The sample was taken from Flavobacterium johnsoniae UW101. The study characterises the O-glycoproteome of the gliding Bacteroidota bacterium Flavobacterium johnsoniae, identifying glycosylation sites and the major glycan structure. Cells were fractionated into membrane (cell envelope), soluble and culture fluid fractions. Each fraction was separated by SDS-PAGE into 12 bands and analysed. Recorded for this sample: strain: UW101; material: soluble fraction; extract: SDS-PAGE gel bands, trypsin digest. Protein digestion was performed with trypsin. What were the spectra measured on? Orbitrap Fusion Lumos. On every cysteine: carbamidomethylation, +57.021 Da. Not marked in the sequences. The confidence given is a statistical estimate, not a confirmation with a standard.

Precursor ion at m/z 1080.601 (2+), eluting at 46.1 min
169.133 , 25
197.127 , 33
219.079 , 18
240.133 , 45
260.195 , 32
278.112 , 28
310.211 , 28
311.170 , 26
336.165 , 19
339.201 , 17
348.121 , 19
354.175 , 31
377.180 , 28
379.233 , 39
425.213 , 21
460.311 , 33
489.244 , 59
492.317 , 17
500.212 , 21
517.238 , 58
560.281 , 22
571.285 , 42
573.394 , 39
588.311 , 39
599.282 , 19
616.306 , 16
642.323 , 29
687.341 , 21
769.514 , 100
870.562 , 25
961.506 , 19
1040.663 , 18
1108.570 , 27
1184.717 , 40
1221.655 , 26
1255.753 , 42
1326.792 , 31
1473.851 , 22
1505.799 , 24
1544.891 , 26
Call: [Gln->pyro-Glu]-QKNYVAFAAGSGITPVLSILK
Posterior probability: 99%
Cleavages seen: 14 of 20; Protein: Ferredoxin (Fjoh_1048, A5FL38); Location: 112-132; Residues whose order the peaks leave open: Q1-K2, G10-S11, G12-I13, P15-V16, S18-I19, L20-K21
Assignments: 169.133 = int PV-CO, 197.127 = int PV, 240.133 = b(2), 260.195 = y(2), 278.112 = int NY, 310.211 = int PVL, 336.165 = b(3)-H2O, 354.175 = b(3), 377.180 = int NYV, 460.311 = y(4), 489.244 = a(4), 500.212 = b(4)-NH3, 517.238 = b(4), 573.394 = y(5), 588.311 = a(5), 599.282 = b(5)-NH3, 616.306 = b(5), 687.341 = b(6), 769.514 = y(7), 870.562 = y(8), 1040.663 = y(10), 1184.717 = y(12), 1255.753 = y(13), 1326.792 = y(14), 1473.851 = y(15), 1544.891 = y(16)